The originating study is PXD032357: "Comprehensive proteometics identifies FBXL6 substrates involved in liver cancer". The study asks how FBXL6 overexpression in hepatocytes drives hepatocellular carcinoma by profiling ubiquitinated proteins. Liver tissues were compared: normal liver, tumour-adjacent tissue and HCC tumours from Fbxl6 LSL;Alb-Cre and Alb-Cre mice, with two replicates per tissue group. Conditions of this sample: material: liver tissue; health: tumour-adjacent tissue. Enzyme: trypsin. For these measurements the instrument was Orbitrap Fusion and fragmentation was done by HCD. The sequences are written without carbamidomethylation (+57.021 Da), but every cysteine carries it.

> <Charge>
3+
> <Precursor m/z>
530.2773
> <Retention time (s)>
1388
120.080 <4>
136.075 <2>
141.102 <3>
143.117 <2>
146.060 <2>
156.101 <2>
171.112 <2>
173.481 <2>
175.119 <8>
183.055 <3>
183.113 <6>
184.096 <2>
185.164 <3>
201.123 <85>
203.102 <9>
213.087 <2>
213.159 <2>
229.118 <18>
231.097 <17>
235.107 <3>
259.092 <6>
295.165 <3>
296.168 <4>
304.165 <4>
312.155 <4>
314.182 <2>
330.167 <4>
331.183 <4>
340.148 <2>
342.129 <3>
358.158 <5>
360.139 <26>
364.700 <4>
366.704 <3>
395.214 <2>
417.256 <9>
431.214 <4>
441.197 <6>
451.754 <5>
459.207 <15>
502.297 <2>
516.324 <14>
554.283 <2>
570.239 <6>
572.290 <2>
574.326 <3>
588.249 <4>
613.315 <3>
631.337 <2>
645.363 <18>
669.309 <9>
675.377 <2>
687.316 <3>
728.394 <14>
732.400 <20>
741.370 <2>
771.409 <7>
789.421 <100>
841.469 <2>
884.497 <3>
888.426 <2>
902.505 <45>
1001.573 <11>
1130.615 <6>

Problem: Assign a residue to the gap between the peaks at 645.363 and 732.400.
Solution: Peak-to-peak difference 87.037; matches serine (S), residue mass 87.032.

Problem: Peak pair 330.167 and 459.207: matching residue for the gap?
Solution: They sit 129.040 apart, and that matches glutamate (E) (residue mass 129.043).

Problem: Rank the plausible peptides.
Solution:
* DLTEEVIGSEVK(gg)R	99%

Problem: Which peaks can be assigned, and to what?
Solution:
| m/z | ion |
|---|---|
| 143.117 | int(IG-CO) |
| 171.112 | int(IG) |
| 175.119 | y1 |
| 185.164 | int(VI-CO) |
| 201.123 | a2 |
| 203.102 | int(TE-CO) |
| 213.087 | int(TE-H2O) |
| 213.159 | int(VI) |
| 229.118 | b2 |
| 231.097 | int(TE) |
| 259.092 | int(EE) |
| 312.155 | b3-H2O |
| 314.182 | y4-H2O^2+ |
| 330.167 | b3 |
| 340.148 | int(EEV-H2O) |
| 342.129 | int(TEE-H2O) |
| 358.158 | int(EEV) |
| 360.139 | int(TEE) |
| 366.704 | y5^2+ |
| 395.214 | y6^2+ |
| 417.256 | y2 |
| 431.214 | a4 |
| 441.197 | b4-H2O |
| 451.754 | y7^2+ |
| 459.207 | b4 |
| 516.324 | y3 |
| 570.239 | b5-H2O |
| 588.249 | b5 |
| 645.363 | y4 |
| 669.309 | b6-H2O |
| 687.316 | b6 |
| 728.394 | y12-H2O^2+ |
| 732.400 | y5 |
| 771.409 | y6-H2O |
| 789.421 | y6 |
| 884.497 | y7-H2O |
| 902.505 | y7 |
| 1001.573 | y8 |
| 1130.615 | y9 |

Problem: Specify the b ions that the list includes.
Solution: b2, b3, b4, b5 and b6.

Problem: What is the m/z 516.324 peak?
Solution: The ion y3 gives the peak at m/z 516.324; it corresponds to the last 3 residues (VKR), charge 1+.